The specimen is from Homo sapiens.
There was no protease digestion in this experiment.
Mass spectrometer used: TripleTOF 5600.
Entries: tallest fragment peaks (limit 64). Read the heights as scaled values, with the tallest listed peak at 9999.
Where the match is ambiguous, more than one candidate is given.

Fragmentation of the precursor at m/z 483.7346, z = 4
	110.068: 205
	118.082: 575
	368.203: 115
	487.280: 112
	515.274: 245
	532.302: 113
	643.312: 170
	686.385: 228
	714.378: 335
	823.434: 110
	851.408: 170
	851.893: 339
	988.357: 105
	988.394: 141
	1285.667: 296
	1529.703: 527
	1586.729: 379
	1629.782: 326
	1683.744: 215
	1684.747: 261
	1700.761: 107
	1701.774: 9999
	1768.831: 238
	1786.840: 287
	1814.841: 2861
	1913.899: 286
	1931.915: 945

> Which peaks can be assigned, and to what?
y_1+ +V: 118.08
b_4+: 368.20
b_5+ +F: 515.27
b_6+ +Q: 643.31
b_7+ +A: 714.38
b_8+ +H: 851.41
b_11+ +YRD: 1285.67
b_13+ +ED: 1529.70
b_14+ +G: 1586.73
b_15+ +D: 1701.77
b_16+ +L: 1814.84
b_15-H2O+: 1683.74
b_15-NH3+: 1684.75
a_5+: 487.28
a_7+: 686.39
a_8+: 823.43
a_16+: 1786.84
precursor+: 1931.92

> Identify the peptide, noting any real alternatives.
RPGGFQAHYRDEDGDLV
ID confidence: very strong

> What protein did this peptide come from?
Sequestosome-1 (SQSTM1, Q13501), residues 59 to 75.